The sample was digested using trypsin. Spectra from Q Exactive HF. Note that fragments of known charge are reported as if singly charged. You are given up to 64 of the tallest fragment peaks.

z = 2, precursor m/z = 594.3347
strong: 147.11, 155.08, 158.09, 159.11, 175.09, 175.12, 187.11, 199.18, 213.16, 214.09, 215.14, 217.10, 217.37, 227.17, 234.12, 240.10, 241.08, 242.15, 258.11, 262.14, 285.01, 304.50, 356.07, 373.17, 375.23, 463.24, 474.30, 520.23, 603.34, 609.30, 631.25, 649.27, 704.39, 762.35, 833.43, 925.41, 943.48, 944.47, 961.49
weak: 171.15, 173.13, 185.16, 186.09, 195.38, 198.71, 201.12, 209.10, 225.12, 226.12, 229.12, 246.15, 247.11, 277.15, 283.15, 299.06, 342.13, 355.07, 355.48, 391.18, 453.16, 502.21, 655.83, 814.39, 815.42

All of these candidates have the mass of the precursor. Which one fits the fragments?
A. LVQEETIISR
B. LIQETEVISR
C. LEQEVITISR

Candidate B: LIQETEVISR.

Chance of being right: 99%
Assigned peaks: 961.49 y8, 199.18 a2, 833.43 y7, 943.48 y8-H2O, 704.39 y6, 175.12 y1, 944.47 y8-NH3, 474.30 y4, 375.23 y3, 258.11 internal QE, 603.34 y5, 227.17 b2, 240.10 internal QE-H2O, 213.16 internal VI, 242.15 internal IQ, 158.09 y1-NH3, 173.13 internal IS-CO, 185.16 internal VI-CO, 201.12 internal IS, 815.42 y7-H2O, 229.12 internal EV